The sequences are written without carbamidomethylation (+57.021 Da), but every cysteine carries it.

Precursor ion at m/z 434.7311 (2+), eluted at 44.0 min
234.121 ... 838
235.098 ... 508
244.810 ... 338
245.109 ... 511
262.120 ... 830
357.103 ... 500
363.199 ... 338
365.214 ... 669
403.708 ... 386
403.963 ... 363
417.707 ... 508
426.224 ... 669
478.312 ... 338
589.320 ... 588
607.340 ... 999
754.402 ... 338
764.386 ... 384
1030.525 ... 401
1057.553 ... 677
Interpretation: NFEIAFK
Confidence: 0.99
Alternatives: none
Formula: C42H61N9O11 | Theoretical neutral mass: 867.4491 Da | Bond coverage: 4 of 6 | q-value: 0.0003 | Order not fixed by the main ion series: A5-K7
Ion assignments: a2 at 234.121; b2 at 262.120; y3 at 365.214; p-NH3²⁺ at 426.224; y4 at 478.312; y5-H2O at 589.320; y5 at 607.340; y6 at 754.402

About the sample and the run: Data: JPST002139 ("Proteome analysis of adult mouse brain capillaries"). The biological material was derived from Mus musculus. Brain capillary fractions isolated from single mouse brains and whole brain lysates; trypsin digestion with phase transfer surfactant; nanoLC on TripleTOF, information-dependent acquisition (IDA) and DIA/SWATH for quantification. Sample details: time: adult. Protein digestion was performed with trypsin. Data acquired on TripleTOF 5600.